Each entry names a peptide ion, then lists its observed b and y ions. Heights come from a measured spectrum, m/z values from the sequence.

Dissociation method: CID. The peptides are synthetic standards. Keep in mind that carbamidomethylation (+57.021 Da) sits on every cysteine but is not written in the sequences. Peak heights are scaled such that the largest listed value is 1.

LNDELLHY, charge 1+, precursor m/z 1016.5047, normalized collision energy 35
<pre>
319.140	0.170 y2
432.224	0.100 y3
472.204	0.030 b4
545.308	0.050 y4
585.288	0.080 b5
674.351	0.080 y5
698.372	0.060 b6
789.378	0.070 y6
835.431	1.000 b7
903.421	0.020 y7
</pre>

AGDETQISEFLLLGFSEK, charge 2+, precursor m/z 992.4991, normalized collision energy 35
<pre>
363.187	0.085 y3
510.256	0.102 y4
567.277	0.763 y5
602.242	0.051 b6
635.340	0.068 y11(2+)
680.361	0.525 y6
715.326	0.271 b7
793.445	0.491 y7
802.358	0.068 b8
870.956	0.051 y15(2+)
906.529	0.441 y8
928.470	0.508 y16(2+)
931.400	0.271 b9
956.981	0.068 y17(2+)
1053.598	0.237 y9
1078.469	0.186 b10
1182.641	0.441 y10
1191.553	0.153 b11
1269.672	1.000 y11
1304.637	0.186 b12
1382.757	0.305 y12
1417.721	0.576 b13
1474.742	0.051 b14
1510.815	0.119 y13
1611.863	0.051 y14
1621.811	0.102 b15
1708.843	0.034 b16
1837.885	0.068 b17
</pre>

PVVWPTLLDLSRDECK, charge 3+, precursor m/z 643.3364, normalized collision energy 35
<pre>
197.128	0.040 b2
296.197	0.060 b3
307.143	0.020 y2
454.219	0.030 y7(2+)
482.276	0.050 b4
568.274	0.010 y9(2+)
624.816	0.060 y10(2+)
723.867	0.330 y12(2+)
746.912	0.020 b13(2+)
811.433	0.030 b14(2+)
816.906	0.400 y13(2+)
866.440	1.000 y14(2+)
915.975	0.080 y15(2+)
</pre>

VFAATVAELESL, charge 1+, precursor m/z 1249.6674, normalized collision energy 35
<pre>
589.334	0.143 b6
660.372	0.039 b7
661.340	0.078 y6
760.409	0.052 y7
789.414	0.208 b8
861.456	0.039 y8
902.498	0.428 b9
932.494	0.221 y9
1003.531	0.078 y10
1031.541	1.000 b10
1118.573	0.506 b11
</pre>

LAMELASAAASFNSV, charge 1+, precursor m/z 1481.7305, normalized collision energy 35
<pre>
445.212	0.020 b4
553.262	0.040 y5
558.296	0.040 b5
624.299	0.020 y6
629.333	0.020 b6
695.336	0.030 y7
716.365	0.020 b7
766.373	0.080 y8
787.402	0.250 b8
853.405	0.190 y9
858.439	0.500 b9
924.442	0.030 y10
929.476	0.460 b10
1016.508	0.290 b11
1037.526	0.090 y11
1163.577	0.230 b12
1277.620	0.370 b13
1297.609	0.110 y13
1364.651	1.000 b14
</pre>

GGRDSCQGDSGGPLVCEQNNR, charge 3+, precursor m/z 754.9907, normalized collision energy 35
<pre>
271.151	0.010 b3
289.162	0.030 y2
381.153	0.010 b7(2+)
386.178	0.020 b4
403.205	0.080 y3
410.672	0.040 y6(2+)
460.206	0.020 y7(2+)
467.178	0.020 b9(2+)
473.210	0.020 b5
510.694	0.020 b10(2+)
531.263	0.140 y4
539.204	0.010 b11(2+)
565.275	0.360 y9(2+)
567.715	0.090 b12(2+)
593.785	0.100 y10(2+)
616.241	0.020 b13(2+)
622.296	0.100 y11(2+)
633.241	0.050 b6
660.306	0.170 y5
665.812	0.130 y12(2+)
672.784	0.320 b14(2+)
722.318	0.910 b15(2+)
723.326	0.090 y13(2+)
761.299	0.030 b7
802.333	0.120 b16(2+)
815.866	0.040 y15(2+)
818.321	0.030 b8
820.337	1.000 y6
866.854	0.120 b17(2+)
895.881	0.010 y16(2+)
919.405	0.280 y7
930.884	0.060 b18(2+)
933.348	0.120 b9
939.397	0.030 y17(2+)
987.905	0.100 b19(2+)
1020.380	0.100 b10
1032.489	0.040 y8
1044.927	0.080 b20(2+)
1074.961	0.020 y19(2+)
1077.401	0.070 b11
1129.542	0.130 y9
1134.423	0.170 b12
1186.563	0.020 y10
1243.585	0.030 y11
1330.617	0.010 y12
1344.560	0.030 b14
1443.628	0.040 b15
</pre>

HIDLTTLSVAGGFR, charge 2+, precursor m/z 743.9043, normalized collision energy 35
<pre>
251.150	0.156 b2
322.187	0.011 y2
366.177	0.078 b3
379.209	0.033 y3
436.230	0.089 y4
479.261	0.111 b4
490.774	0.022 b9(2+)
507.267	0.156 y5
526.293	0.011 b10(2+)
580.309	0.078 b5
583.314	0.022 b12(2+)
606.336	0.100 y6
618.833	0.033 y12(2+)
656.848	0.067 b13(2+)
675.375	0.033 y13(2+)
681.357	0.211 b6
693.368	0.322 y7
794.441	0.156 b7
806.452	0.144 y8
881.473	0.078 b8
907.500	0.289 y9
980.541	0.078 b9
1008.547	0.311 y10
1051.578	0.078 b10
1108.600	0.011 b11
1121.631	0.167 y11
1236.658	1.000 y12
1312.690	0.033 b13
1349.742	0.122 y13
</pre>

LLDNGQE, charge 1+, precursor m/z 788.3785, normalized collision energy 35
<pre>
227.175	0.012 b2
276.119	0.070 y2
333.140	0.035 y3
342.202	0.047 b3
447.183	0.163 y4
456.245	0.244 b4
513.267	0.221 b5
562.210	0.616 y5
641.325	1.000 b6
675.294	0.093 y6
</pre>